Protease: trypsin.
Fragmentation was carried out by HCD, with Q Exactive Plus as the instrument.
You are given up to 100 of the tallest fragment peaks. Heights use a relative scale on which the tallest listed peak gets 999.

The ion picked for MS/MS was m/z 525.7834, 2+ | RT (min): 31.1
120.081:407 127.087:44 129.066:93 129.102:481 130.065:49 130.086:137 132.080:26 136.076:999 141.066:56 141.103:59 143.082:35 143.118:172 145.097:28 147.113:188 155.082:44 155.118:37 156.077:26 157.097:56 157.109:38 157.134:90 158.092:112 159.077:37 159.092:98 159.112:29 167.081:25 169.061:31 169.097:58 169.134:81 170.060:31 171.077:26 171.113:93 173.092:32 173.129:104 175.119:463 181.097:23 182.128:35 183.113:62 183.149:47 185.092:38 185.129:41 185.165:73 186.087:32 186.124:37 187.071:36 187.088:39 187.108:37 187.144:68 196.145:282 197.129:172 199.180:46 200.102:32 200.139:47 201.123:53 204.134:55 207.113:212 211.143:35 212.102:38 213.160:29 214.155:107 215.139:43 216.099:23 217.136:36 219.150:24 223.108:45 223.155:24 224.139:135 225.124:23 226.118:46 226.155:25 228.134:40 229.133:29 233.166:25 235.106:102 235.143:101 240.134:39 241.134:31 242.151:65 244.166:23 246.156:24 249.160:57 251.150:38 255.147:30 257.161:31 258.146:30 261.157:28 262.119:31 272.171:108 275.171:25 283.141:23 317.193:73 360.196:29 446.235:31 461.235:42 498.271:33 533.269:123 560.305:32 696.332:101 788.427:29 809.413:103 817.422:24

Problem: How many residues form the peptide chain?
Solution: Residues: 9.

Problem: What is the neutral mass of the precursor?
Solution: Result 1049.552 Da; calc: (m/z − 1.00728) × 2.

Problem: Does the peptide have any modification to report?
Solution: No, none.

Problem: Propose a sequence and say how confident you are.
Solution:
1) QLLYSEAAR: 0.99

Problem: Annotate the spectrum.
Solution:
m/z 136.08: imm Y
m/z 157.11: y1-H2O
m/z 158.09: y1-NH3
m/z 175.12: y1
m/z 214.16: a2
m/z 224.14: b2-H2O
m/z 225.12: b2-NH3
m/z 229.13: y2-NH3
m/z 242.15: b2
m/z 246.16: y2
m/z 317.19: y3
m/z 446.24: y4
m/z 533.27: y5
m/z 696.33: y6
m/z 809.41: y7

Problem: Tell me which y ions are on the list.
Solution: y1, y2, y3, y4, y5, y6 and y7.